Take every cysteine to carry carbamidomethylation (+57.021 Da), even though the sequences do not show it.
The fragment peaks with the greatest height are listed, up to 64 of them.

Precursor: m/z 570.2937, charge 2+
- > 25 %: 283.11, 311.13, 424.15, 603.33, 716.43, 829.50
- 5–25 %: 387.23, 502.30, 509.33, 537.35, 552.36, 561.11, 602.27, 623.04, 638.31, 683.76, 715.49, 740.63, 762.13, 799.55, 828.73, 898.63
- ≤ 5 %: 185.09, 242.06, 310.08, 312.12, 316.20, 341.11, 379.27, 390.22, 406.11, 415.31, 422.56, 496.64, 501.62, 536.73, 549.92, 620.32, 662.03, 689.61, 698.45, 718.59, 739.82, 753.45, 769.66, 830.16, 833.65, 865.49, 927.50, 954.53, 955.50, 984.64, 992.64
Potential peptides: {"FYLITDAMR(+10)": "99%"}
Formula: C46[13C]6H80N8[15N]4O14S
Calculated mass: 1138.5720 Da
Precursor mass error: +0.7 ppm
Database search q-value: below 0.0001
Protein's organism: Staphylococcus aureus
Marked peaks: {"316.20": "y2", "387.23": "y3", "502.30": "y4", "603.33": "y5", "716.43": "y6", "829.50": "y7", "415.31": "y7²⁺", "311.13": "b2", "424.15": "b3", "537.35": "b4", "638.31": "b5", "753.45": "b6", "698.45": "y6-H2O", "620.32": "b5-H2O", "283.11": "a2", "509.33": "a4", "561.11": "parent-H2O²⁺"}

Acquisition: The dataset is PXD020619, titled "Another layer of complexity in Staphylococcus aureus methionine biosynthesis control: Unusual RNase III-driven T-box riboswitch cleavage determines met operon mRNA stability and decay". In terms of species, the sample is from Staphylococcus aureus subsp. aureus str. Newman. Experimental condition: strain: Newman; material: cells; medium: chemically defined medium without methionine; treatment: methionine addition after methionine deprivation; dose: 10 mM methionine. The proteins were cleaved with trypsin. Fragment m/z values are accurate only to about 0.5.